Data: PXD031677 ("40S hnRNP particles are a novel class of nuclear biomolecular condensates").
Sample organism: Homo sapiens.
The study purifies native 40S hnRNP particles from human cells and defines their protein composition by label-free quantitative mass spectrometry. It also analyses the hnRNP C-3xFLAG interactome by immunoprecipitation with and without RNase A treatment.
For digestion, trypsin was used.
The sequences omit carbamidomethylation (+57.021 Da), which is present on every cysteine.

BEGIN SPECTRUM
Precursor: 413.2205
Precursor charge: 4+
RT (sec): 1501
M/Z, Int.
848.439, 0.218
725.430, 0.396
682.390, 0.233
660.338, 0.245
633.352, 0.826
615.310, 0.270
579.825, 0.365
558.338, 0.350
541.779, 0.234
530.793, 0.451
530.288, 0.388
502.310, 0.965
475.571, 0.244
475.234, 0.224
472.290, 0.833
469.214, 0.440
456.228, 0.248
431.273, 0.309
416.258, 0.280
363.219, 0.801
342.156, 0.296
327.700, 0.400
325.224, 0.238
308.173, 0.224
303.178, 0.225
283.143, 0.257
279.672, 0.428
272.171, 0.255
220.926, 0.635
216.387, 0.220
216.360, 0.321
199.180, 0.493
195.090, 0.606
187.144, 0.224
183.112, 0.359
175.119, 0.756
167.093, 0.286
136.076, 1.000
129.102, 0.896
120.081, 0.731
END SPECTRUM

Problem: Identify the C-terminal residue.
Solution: Lysine, symbol K.

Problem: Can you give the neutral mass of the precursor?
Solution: 1648.853 Da, which is the difference m/z − 1.00728 multiplied by 4.

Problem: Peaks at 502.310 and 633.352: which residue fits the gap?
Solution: The spacing of 131.042 matches methionine (M), whose residue mass is 131.040.

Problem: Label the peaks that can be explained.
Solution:
y(3) +QRK: 431.27
y(4) +A: 502.31
y(5) +M: 633.35
y(7) +SQ: 848.44
y(9)++ +YA: 541.78
y(10)++ +F: 615.31
y(11)+++ +H: 456.23
y(12)+++ +G: 475.23
y(1)-H2O: 129.10
a(2): 199.18
internal IGH: 308.17
internal GHF: 342.16
immonium F: 120.08
immonium Y: 136.08
y(12)+++ iso1: 475.57

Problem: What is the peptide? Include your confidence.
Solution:
  IIGHFYASQMAQRK	0.99

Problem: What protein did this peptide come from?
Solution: Insulin-like growth factor 2 mRNA-binding protein 1 (IGF2BP1, Q9NZI8), residues 539 to 552.

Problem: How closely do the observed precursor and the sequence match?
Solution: m/z calculated: 413.2200. Resulting error: +1.3 ppm.